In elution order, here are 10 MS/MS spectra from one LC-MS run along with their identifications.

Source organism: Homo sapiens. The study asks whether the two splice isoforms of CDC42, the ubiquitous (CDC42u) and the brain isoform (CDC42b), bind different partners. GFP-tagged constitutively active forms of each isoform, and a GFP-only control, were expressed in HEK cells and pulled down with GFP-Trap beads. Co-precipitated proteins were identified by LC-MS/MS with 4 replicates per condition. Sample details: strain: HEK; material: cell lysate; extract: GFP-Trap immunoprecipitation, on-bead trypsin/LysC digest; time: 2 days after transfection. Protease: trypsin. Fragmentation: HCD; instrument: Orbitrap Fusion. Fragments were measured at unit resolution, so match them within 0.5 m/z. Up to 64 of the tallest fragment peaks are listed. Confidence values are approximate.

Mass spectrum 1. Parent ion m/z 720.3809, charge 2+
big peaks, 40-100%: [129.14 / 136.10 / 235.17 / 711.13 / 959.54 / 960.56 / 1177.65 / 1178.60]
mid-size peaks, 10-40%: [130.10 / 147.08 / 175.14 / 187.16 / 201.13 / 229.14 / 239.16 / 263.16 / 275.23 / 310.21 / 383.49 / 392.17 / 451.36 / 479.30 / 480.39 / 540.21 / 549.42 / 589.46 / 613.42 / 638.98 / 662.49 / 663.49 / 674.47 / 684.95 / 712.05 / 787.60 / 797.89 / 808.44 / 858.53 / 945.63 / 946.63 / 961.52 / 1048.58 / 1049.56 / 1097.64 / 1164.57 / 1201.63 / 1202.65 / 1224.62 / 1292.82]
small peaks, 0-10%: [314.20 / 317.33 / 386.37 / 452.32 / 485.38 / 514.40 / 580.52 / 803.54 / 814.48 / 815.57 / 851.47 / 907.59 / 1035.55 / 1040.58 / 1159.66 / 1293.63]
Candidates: {"YVECSALTQKGLK": "90%"}
Fragment matches:
* 129.14 = y1-H2O
* 147.08 = y1
* 235.17 = a2
* 263.16 = b2
* 317.33 = y3
* 392.17 = b3
* 589.46 = y11++
* 638.98 = y12++
* 674.47 = y6
* 711.13 = precursor-H2O++
* 787.60 = y7
* 858.53 = y8
* 945.63 = y9
* 946.63 = y9 isotope
* 1048.58 = y10
* 1049.56 = y10 isotope
* 1159.66 = y11-H2O
* 1177.65 = y11
* 1178.60 = y11 isotope

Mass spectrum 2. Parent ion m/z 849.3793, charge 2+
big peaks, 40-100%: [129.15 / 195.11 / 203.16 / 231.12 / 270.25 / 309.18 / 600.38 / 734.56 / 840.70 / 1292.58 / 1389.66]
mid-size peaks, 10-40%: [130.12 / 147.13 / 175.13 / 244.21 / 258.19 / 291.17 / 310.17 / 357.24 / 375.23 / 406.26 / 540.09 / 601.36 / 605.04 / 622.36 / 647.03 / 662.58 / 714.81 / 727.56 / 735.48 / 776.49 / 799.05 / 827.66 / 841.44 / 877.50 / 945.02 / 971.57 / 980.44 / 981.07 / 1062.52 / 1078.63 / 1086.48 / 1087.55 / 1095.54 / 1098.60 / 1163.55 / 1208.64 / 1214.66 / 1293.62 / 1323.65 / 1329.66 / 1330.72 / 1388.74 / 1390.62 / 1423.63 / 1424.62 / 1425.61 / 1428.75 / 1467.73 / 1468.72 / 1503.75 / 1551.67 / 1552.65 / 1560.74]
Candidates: {"TEGSDLCDRVSEMQK": "90%"}
Fragment matches:
* 129.15 = y1-H2O
* 147.13 = y1
* 203.16 = a2
* 231.12 = b2
* 258.19 = y2-NH3
* 270.25 = b3-H2O
* 357.24 = b4-H2O
* 375.23 = b4
* 406.26 = y3
* 605.04 = y10++
* 622.36 = y5
* 647.03 = b12++
* 662.58 = y11++
* 734.56 = y13++
* 776.49 = b14++
* 799.05 = y14++
* 840.70 = precursor-H2O++
* 877.50 = y7
* 1095.54 = y9
* 1163.55 = b11
* 1208.64 = y10
* 1292.58 = b12
* 1293.62 = b12 isotope
* 1323.65 = y11
* 1423.63 = b13
* 1424.62 = b13 isotope
* 1467.73 = y13
* 1468.72 = y13 isotope
* 1551.67 = b14
* 1552.65 = b14 isotope

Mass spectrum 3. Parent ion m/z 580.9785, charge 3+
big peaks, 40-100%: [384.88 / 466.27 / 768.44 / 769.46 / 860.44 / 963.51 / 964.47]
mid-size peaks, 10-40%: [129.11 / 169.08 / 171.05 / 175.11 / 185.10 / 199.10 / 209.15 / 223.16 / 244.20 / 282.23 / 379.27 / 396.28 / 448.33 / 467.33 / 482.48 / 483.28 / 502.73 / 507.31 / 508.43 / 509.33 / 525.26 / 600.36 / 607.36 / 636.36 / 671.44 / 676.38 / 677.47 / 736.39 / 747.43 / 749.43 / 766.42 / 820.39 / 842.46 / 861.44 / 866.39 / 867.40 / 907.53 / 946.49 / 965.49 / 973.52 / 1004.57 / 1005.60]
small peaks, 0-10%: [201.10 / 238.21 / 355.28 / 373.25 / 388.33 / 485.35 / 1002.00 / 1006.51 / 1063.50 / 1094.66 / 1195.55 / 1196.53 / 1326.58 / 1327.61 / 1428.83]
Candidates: {"GLDKETCLIPAVQEPK": "90%"}
Fragment matches:
* 129.11 = y1-H2O
* 171.05 = b2
* 244.20 = y2
* 355.28 = y3-H2O
* 373.25 = y3
* 384.88 = y7++
* 396.28 = b4-H2O
* 525.26 = b5-H2O
* 600.36 = y5
* 671.44 = y6
* 747.43 = b7
* 749.43 = b14++
* 768.44 = y7
* 769.46 = y7 isotope
* 842.46 = y15++ or b8-H2O
* 860.44 = b8
* 861.44 = b8 isotope
* 973.52 = b9

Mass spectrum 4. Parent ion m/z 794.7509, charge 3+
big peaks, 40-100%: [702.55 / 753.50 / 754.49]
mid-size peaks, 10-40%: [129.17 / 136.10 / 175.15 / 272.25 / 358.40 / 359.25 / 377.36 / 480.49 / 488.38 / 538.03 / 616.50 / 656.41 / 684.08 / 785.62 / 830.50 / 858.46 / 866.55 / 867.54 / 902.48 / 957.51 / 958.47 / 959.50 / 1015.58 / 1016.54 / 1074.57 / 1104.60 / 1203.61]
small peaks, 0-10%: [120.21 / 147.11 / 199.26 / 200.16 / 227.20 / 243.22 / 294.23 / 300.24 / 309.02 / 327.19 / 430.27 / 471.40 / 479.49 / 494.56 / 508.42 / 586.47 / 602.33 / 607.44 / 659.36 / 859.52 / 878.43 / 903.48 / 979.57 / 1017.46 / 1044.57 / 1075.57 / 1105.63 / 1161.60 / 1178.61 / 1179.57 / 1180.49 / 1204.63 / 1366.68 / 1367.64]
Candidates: {"RAACQEAQVFGNQLIPPNAQVK": "90%"}
Fragment matches:
* 120.21 = imm(F)
* 129.17 = a1 or y1-H2O
* 147.11 = y1
* 377.36 = y7++
* 479.49 = b9++
* 656.41 = y6
* 659.36 = b6
* 702.55 = b13++
* 753.50 = y7
* 754.49 = y7 isotope
* 830.50 = a8
* 858.46 = b8
* 859.52 = b8 isotope
* 866.55 = y8
* 957.51 = b9
* 958.47 = b9 isotope
* 979.57 = y9
* 1104.60 = b10
* 1105.63 = b10 isotope
* 1161.60 = b11

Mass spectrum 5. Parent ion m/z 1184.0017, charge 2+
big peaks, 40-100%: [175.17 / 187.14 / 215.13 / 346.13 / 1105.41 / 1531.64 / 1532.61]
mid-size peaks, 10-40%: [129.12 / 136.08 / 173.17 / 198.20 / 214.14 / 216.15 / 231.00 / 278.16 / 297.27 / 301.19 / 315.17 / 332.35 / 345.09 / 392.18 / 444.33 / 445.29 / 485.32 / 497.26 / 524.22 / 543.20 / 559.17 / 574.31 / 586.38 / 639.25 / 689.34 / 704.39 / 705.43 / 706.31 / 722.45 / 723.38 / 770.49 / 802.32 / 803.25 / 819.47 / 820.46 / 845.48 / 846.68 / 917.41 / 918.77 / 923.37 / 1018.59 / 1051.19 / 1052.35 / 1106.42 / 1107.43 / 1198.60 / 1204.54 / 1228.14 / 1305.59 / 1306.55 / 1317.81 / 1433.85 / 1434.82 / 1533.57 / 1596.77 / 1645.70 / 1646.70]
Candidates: {"TIMVNYNPETVSTDYDMCDR": "90%"}
Fragment matches:
* 136.08 = imm(Y)
* 175.17 = y1
* 187.14 = a2
* 215.13 = b2
* 346.13 = b3
* 445.29 = b4
* 524.22 = y4
* 639.25 = y5
* 704.39 = b6-H2O
* 722.45 = b6
* 723.38 = b6 isotope
* 802.32 = y6
* 803.25 = y6 isotope
* 819.47 = b7-NH3
* 917.41 = y7
* 1105.41 = y9
* 1106.42 = y9 isotope
* 1204.54 = y10
* 1305.59 = y11
* 1306.55 = y11 isotope
* 1531.64 = y13
* 1532.61 = y13 isotope
* 1645.70 = y14
* 1646.70 = y14 isotope

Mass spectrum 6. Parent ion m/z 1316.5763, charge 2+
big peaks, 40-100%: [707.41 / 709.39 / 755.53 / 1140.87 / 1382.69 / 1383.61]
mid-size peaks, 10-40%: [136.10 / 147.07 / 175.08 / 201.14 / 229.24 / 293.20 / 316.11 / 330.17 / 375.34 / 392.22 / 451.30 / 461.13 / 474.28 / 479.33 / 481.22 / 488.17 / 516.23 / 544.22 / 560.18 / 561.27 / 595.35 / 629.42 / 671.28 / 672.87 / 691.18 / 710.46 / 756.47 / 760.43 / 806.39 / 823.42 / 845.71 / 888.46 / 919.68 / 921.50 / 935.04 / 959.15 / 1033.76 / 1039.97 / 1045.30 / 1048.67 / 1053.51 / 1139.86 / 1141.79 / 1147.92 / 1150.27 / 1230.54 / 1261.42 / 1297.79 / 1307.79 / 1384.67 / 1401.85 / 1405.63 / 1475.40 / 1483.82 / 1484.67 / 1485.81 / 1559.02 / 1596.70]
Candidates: {"EVYEGEVTELTPCETENPMGGYGK": "90%"}
Fragment matches:
* 136.10 = imm(Y)
* 147.07 = y1
* 201.14 = a2
* 229.24 = b2
* 392.22 = b3
* 481.22 = y5
* 595.35 = y6-NH3
* 707.41 = b6
* 709.39 = y7
* 710.46 = y7 isotope
* 806.39 = b7
* 823.42 = y8
* 1053.51 = y10
* 1307.79 = precursor-H2O++
* 1382.69 = y13
* 1383.61 = y13 isotope
* 1483.82 = y14
* 1484.67 = y14 isotope
* 1596.70 = y15

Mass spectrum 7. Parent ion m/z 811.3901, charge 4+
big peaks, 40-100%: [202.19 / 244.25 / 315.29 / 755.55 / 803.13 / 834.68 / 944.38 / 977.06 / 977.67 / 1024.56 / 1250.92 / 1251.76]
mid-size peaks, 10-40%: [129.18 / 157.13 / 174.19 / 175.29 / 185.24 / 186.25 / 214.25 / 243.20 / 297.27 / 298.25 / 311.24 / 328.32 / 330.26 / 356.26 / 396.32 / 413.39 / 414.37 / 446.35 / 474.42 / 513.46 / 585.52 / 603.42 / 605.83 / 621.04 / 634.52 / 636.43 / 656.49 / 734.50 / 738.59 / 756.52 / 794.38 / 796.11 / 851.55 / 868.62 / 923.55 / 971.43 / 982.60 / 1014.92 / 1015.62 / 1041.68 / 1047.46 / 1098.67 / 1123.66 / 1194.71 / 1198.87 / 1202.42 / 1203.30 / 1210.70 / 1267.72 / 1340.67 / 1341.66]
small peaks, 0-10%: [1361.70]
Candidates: {"NSIVNSQPPEKQQAMHLCFENLMEGIER": "90%"}
Fragment matches:
* 157.13 = y1-H2O
* 174.19 = a2
* 185.24 = b2-NH3
* 202.19 = b2
* 297.27 = b3-H2O
* 315.29 = b3
* 396.32 = b4-H2O
* 414.37 = b4
* 474.42 = y4
* 603.42 = y5
* 734.50 = y6
* 796.11 = y13++ or y20-H2O+++
* 977.06 = y25+++
* 1014.92 = y26+++
* 1194.71 = b11
* 1198.87 = b21++
* 1202.42 = y20++
* 1250.92 = y21++
* 1340.67 = y11
* 1341.66 = y11 isotope

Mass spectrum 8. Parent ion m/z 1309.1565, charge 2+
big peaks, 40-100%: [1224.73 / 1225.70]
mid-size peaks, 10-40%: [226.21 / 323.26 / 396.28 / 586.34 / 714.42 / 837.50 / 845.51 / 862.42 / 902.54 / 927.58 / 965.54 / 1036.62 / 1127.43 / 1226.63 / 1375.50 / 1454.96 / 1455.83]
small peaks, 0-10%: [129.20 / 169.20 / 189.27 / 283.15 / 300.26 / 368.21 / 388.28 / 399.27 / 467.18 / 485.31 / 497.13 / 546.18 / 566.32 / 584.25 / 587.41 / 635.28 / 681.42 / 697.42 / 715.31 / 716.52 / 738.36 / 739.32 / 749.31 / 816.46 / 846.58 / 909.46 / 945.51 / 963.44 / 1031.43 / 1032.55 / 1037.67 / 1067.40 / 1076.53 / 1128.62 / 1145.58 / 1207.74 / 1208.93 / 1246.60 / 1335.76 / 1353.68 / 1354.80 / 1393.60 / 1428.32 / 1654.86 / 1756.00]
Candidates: {"FSCEPAGGLTSLTEPPKGPGFGVQAGL": "90%"}
Fragment matches:
* 189.27 = y2
* 388.28 = y4
* 467.18 = b4
* 546.18 = b5-H2O
* 635.28 = b6
* 749.31 = b8
* 845.51 = y9
* 846.58 = y9 isotope
* 862.42 = b9
* 902.54 = y10
* 945.51 = b10-H2O
* 963.44 = b10
* 1032.55 = b11-H2O
* 1145.58 = b12-H2O
* 1207.74 = y13-NH3
* 1208.93 = y13-NH3 isotope
* 1224.73 = y13
* 1225.70 = y13 isotope
* 1246.60 = b13-H2O
* 1335.76 = y14-H2O
* 1353.68 = y14
* 1354.80 = y14 isotope
* 1393.60 = b14
* 1454.96 = y15
* 1455.83 = y15 isotope
* 1654.86 = y17
* 1756.00 = y18

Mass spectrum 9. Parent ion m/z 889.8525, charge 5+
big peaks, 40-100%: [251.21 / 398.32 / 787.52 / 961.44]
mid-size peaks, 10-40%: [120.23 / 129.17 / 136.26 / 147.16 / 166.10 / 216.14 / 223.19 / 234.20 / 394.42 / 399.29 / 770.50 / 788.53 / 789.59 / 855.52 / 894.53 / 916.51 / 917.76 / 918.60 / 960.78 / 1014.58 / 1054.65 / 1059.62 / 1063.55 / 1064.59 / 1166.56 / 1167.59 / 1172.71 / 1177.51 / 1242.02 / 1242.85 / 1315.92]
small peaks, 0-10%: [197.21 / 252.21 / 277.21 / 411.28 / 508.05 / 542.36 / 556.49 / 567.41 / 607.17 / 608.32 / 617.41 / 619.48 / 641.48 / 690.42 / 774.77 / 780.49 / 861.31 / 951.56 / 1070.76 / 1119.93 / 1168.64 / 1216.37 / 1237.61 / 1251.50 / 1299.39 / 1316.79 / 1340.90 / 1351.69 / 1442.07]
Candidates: {"IHFPLATYAPVISAEKAYHEQLTVAEITNACFEPANQMVK": "90%"}
Fragment matches:
* 120.23 = imm(F)
* 129.17 = y1-H2O
* 136.26 = imm(Y)
* 147.16 = y1
* 223.19 = a2
* 251.21 = b2
* 394.42 = y7++
* 398.32 = b3
* 399.29 = b3 isotope
* 508.05 = b9++
* 556.49 = b10++
* 619.48 = y5 or y11++
* 690.42 = y6
* 770.50 = y7-NH3
* 780.49 = b7
* 787.52 = y7
* 788.53 = y7 isotope
* 861.31 = b23+++ or b16-H2O++
* 894.53 = b24+++
* 916.51 = y8
* 1014.58 = b9
* 1063.55 = y9
* 1064.59 = y9 isotope
* 1166.56 = y10
* 1167.59 = y10 isotope
* 1177.51 = b32+++
* 1237.61 = y11
* 1340.90 = b24++
* 1351.69 = y12

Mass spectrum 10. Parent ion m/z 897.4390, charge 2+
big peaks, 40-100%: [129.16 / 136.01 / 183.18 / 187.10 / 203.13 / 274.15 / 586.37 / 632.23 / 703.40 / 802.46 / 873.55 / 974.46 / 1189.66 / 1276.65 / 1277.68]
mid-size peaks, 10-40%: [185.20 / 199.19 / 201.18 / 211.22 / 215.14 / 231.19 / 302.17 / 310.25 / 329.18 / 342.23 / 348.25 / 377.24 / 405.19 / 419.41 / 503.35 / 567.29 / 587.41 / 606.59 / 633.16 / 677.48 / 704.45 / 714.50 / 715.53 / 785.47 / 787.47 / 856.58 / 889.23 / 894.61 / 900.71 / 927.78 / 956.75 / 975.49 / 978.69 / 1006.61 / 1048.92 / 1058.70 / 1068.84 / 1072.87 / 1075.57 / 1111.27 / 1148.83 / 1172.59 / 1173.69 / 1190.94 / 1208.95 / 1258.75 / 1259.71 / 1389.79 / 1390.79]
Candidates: {"AVCMLSNTTAVAEAWAR": "90%"}
Fragment matches:
* 274.15 = b3
* 377.24 = a4
* 405.19 = b4
* 503.35 = y4
* 632.23 = y5
* 633.16 = y5 isotope
* 703.40 = y6
* 785.47 = y7-NH3
* 802.46 = y7
* 873.55 = y8
* 974.46 = y9
* 975.49 = y9 isotope
* 1075.57 = y10
* 1172.59 = y11-NH3
* 1173.69 = y11-NH3 isotope
* 1189.66 = y11
* 1276.65 = y12
* 1277.68 = y12 isotope
* 1389.79 = y13
* 1390.79 = y13 isotope